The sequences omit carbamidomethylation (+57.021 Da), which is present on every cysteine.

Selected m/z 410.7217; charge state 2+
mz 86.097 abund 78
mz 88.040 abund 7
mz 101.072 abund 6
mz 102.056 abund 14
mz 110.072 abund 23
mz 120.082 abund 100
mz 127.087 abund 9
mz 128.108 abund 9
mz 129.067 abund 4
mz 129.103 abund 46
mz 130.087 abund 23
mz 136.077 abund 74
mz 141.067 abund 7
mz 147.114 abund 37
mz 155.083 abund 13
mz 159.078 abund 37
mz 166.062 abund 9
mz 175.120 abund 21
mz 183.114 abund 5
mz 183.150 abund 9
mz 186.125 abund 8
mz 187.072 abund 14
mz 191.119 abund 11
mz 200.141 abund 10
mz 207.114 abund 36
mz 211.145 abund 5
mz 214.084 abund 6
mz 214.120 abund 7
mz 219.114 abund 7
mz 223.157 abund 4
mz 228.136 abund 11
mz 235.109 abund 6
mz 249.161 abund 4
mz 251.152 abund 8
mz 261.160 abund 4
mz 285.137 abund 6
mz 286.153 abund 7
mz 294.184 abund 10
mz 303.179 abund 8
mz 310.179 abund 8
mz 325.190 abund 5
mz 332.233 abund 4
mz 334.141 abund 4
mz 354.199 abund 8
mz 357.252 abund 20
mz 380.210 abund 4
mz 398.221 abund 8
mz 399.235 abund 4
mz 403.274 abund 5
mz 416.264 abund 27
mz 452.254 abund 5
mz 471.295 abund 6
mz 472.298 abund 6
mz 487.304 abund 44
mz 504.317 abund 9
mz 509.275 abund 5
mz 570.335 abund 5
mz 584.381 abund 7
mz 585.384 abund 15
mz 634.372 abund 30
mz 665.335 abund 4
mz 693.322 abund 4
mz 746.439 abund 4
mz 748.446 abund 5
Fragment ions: 175.120 (y1), 303.179 (y2), 416.264 (y3), 487.304 (y4), 634.372 (y5), 187.072 (b2), 334.141 (b3), 286.153 (y2-NH3), 399.235 (y3-NH3), 88.040 (a1), 159.078 (a2), 191.119 (internal AF-CO), 219.114 (internal AF), 86.097 (immonium L/I), 101.072 (immonium Q), 120.082 (immonium F)
Peptide call: DAFALQR, 98%
Elemental formula: C36H57N11O11
Protein match: Trifunctional purine biosynthetic protein adenosine-3 (A0A8R1WJ54)
Precursor neutral mass: 819.429 Da
Order not shown by the fragments: D1-A2

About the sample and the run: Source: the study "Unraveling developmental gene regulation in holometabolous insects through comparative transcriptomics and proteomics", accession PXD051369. The specimen is from Bombyx mori. Recorded for this sample: material: whole animal; time: egg, freshly laid (white); stage: egg. The proteins were cleaved with trypsin. Run on Orbitrap Exploris 480, fragmented with HCD.